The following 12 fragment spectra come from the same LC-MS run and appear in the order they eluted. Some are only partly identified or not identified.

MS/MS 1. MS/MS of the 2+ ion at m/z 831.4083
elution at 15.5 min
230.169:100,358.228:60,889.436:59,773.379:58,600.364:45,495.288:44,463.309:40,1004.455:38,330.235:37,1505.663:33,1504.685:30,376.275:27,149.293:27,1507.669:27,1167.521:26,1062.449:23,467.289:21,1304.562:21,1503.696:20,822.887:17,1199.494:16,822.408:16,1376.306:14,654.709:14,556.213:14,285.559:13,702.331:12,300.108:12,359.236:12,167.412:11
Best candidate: (+229.16)-QHYN(+0.98)C(+57.02)EHSK(+229.16)
Estimated probability: 99%
Peak annotations: intact tag 230.17; a1 330.24; b1 358.23; y1 376.28; y2 463.31; a2 467.29; b2 495.29; y3 600.36; b4 773.38; precursor-H2O 2+ 822.41; precursor-NH3 2+ 822.89; y5 889.44; y6 1004.46; b6 1062.45; y7 1167.52; b7 1199.49

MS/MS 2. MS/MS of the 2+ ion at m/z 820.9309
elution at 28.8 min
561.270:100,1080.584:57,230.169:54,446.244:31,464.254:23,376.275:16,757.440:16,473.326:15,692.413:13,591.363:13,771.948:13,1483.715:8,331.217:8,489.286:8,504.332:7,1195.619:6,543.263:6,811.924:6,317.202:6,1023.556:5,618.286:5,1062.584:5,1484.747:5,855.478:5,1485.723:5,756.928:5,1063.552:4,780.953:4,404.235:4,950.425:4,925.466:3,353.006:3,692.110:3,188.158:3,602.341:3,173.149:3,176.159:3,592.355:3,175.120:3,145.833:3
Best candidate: (+229.16)-TDN(+0.98)GPAYTSQK(+229.16)
Estimated probability: 99%
Peak annotations: intact tag 230.17; b1 331.22; y1 376.28; b2 446.24; y2 504.33; b3-H2O 543.26; b3 561.27; y3 591.36; b4 618.29; y4 692.41; precursor-H2O 2+ 811.92; y5 855.48; y7 1023.56; y8-H2O 1062.58; y8-NH3 1063.55; y8 1080.58; y9 1195.62

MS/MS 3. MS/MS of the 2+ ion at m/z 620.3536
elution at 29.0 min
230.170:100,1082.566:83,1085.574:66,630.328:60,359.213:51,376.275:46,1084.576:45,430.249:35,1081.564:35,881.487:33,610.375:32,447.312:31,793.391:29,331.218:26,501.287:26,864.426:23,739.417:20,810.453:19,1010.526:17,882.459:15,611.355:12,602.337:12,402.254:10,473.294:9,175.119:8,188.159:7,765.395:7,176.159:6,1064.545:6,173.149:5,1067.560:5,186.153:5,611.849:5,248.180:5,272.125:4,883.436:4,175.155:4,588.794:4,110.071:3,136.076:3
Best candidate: (+229.16)-EAAEYAK(+229.16)
Estimated probability: 99%
Peak annotations: imm Y 136.08; intact tag 230.17; internal AAE 272.13; a1 331.22; b1 359.21; y1 376.28; a2 402.25; b2 430.25; y2 447.31; a3 473.29; b3 501.29; a4 602.34; y3 610.38; b4 630.33; y4 739.42; a5 765.40; b5 793.39; y5 810.45; b6 864.43; y6 881.49

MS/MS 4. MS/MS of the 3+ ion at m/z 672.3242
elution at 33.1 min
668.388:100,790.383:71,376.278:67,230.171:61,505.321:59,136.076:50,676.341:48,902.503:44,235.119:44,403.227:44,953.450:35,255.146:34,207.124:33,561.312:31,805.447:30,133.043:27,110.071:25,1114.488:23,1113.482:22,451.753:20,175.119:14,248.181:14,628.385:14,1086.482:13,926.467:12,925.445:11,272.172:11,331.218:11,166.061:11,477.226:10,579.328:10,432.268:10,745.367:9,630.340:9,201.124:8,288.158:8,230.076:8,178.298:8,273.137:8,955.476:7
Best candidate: (+229.16)-TTEN(+0.98)NYC(+57.02)PHYEK(+229.16)
Estimated probability: 98%
Peak annotations: imm H 110.07; imm C(cam) 133.04; imm Y 136.08; internal PH-CO 207.12; intact tag 230.17; internal PH 235.12; b1 331.22; y1 376.28; y4 2+ 403.23; b2 432.27; y5 2+ 451.75; y2 505.32; b3 561.31; y3 668.39; b4 676.34; b5 790.38; y4 805.45; y5 902.50; b6 953.45; b7 1113.48; b7 isotope 1114.49

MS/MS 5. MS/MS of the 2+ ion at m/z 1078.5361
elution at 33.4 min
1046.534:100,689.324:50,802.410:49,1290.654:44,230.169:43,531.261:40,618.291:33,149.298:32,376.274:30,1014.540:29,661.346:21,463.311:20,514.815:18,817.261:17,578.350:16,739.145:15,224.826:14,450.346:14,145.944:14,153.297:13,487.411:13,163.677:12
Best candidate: (+229.16)-GEDSALPSSM(+15.99)GEATNSK(+229.16) as its M+1 isotope
Estimated probability: 80%
Runners-up: (+229.16)-GEDSALP(+15.99)SSMGEATNSK(+229.16) as its M+1 isotope, 10%
The peaks do not settle the modification site.
Peak annotations (first sequence): intact tag 230.17; y1 376.27; y2 463.31; b3 531.26; b4 618.29; b5 689.32; b6 802.41

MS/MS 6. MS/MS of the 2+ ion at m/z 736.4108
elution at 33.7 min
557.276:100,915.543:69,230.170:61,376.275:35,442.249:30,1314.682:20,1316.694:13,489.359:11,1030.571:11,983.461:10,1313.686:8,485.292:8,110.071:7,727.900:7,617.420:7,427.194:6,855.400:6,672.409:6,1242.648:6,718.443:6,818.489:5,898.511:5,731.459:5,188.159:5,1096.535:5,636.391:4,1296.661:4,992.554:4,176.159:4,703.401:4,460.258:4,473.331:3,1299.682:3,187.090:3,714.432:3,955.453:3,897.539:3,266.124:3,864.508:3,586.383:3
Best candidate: (+229.16)-PDDPSNQIK(+229.16)
Estimated probability: 99%
Peak annotations: intact tag 230.17; y1 376.28; internal PSNQ 427.19; b2 442.25; y2 489.36; b3 557.28; y3 617.42; y4-NH3 714.43; precursor-NH3 2+ 727.90; y4 731.46; y5 818.49; b6 855.40; y6-H2O 897.54; y6-NH3 898.51; y6 915.54; b7 983.46; y7 1030.57

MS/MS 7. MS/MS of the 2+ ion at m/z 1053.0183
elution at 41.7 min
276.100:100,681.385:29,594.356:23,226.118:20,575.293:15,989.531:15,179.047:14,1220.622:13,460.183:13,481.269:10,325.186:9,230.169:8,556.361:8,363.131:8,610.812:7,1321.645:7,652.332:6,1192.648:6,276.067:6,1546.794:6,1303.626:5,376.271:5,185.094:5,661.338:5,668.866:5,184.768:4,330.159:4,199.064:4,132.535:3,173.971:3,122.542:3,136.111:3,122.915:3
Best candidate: (+229.16)-NHLSPQEGGATPQVPSPC(+57.02)
Estimated probability: 99%
Peak annotations: y1 179.05; internal PQ 226.12; intact tag 230.17; y2 276.10; internal PQV 325.19; y3 363.13; y4 460.18; b2 481.27; b9 2+ 575.29; b3 594.36; b10 2+ 610.81; b11-H2O 2+ 652.33; b11 2+ 661.34; b4 681.39; b10 1220.62; b11 1321.65; b13 1546.79

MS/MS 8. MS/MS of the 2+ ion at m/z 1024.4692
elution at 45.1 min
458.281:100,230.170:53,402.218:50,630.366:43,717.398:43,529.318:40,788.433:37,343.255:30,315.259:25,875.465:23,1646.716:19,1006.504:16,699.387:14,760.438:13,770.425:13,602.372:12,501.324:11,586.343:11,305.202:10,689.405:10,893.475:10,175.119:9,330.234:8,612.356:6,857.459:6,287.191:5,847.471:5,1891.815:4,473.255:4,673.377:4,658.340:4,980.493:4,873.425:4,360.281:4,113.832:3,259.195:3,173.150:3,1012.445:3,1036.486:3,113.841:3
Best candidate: (+229.16)-GN(+0.98)AGQTNYGFANSTMER
Estimated probability: 90%
Peak annotations: y1 175.12; intact tag 230.17; a1 259.20; b1 287.19; b2 402.22; b3 473.26; b5 658.34; b7 873.43; y9 1012.45; b8 1036.49; y15 1646.72

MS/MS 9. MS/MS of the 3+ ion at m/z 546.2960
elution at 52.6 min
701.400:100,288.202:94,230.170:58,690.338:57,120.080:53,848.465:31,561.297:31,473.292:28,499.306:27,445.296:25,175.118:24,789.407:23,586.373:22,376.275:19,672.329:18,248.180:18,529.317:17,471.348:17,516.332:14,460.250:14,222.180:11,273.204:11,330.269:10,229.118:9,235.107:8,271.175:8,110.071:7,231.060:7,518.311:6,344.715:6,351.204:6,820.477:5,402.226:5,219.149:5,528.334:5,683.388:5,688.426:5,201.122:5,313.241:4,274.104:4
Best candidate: K(+229.16)LDDFVETGDIR
Estimated probability: 98%
Peak annotations: imm F 120.08; y1 175.12; internal LD-CO 201.12; internal LD 229.12; intact tag 230.17; internal DD 231.06; y2-NH3 271.18; internal TGD 274.10; y2 288.20; a1 330.27; b4 2+ 351.20; y4 460.25; b2 471.35; y5 561.30; b3 586.37; y6-H2O 672.33; b4-H2O 683.39; y6 690.34; b4 701.40; y7 789.41; a5 820.48; b5 848.47

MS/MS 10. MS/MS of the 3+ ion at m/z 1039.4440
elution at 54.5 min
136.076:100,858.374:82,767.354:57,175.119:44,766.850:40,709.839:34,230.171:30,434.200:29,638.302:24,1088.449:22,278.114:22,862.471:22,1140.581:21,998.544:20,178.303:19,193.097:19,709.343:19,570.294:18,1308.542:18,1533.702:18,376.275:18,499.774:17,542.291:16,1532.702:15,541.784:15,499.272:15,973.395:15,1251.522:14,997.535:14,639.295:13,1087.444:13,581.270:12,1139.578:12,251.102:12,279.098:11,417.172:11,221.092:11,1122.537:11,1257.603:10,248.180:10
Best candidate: (+229.16)-R(+14.02)GAYGGGYGGYDDYNGYNDGYGFGSDR
Estimated probability: 35%
Peak annotations: imm Y 136.08; y1 175.12; internal YG-CO 193.10; internal YG 221.09; intact tag 230.17; internal YD-CO 251.10; internal YN 278.11; internal YD 279.10; y4-NH3 417.17; y4 434.20; b9 2+ 541.78; b10 2+ 570.29; y5 581.27; b12 2+ 709.34; b13 2+ 766.85; b13 2+ isotope 767.35; y8 858.37; b7 862.47; y9 973.40; y10 1087.44; b10-NH3 1122.54; b10 1139.58; b13 1532.70; b13 isotope 1533.70

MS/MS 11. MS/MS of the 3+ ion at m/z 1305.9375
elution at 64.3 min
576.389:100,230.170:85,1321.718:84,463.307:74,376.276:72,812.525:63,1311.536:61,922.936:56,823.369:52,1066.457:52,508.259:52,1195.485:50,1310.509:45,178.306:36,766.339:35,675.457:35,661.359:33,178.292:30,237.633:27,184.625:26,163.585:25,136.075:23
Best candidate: (+229.16)-YDEEGGGEEDQDYDLSQLQQPEAM(+15.99)EHVLSK(+229.16) as its M+2 isotope
Estimated probability: 80%
Runners-up: (+229.16)-YDEEGGGEEDQDYDLSQLQQP(+15.99)EAMEHVLSK(+229.16) as its M+2 isotope, 10%
The peaks do not settle the modification site.
Peak annotations (first sequence): imm Y 136.08; intact tag 230.17; y1 376.28; y2 463.31; b2 508.26; y3 576.39; y4 675.46; b4 766.34; y5 812.53; b5 823.37; b8 1066.46; b9 1195.49; b10 1310.51

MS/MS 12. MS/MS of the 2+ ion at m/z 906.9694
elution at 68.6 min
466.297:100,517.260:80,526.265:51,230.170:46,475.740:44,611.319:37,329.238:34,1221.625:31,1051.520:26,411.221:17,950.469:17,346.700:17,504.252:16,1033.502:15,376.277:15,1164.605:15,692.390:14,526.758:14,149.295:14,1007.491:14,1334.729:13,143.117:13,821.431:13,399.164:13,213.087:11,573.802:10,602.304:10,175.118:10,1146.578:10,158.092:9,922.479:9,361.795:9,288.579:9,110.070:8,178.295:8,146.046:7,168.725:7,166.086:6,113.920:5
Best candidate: (+229.16)-VHPEEETIGLQNAF
Estimated probability: 99%
Peak annotations: imm H 110.07; y1 166.09; intact tag 230.17; b1 329.24; b2 466.30; b7-H2O 2+ 517.26; b7 2+ 526.27; b8-H2O 2+ 573.80; b9-H2O 2+ 602.30; b9 2+ 611.32; b4 692.39; b5 821.43; a6 922.48; b6 950.47; b7-H2O 1033.50; b7 1051.52; b8 1164.61; b9 1221.63

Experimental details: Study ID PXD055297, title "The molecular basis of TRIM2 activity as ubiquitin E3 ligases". The study covers Homo sapiens and Mus musculus. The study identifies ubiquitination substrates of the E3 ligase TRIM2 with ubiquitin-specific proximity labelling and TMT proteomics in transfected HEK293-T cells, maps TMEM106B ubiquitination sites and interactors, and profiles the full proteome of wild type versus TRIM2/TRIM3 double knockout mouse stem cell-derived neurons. Sample details: method: TMT isobaric labelling, high pH reversed-phase fractionation, nanoLC-MS/MS DDA; fraction: fraction 7. Proteins were cut into peptides with trypsin. Ions fragmented via HCD.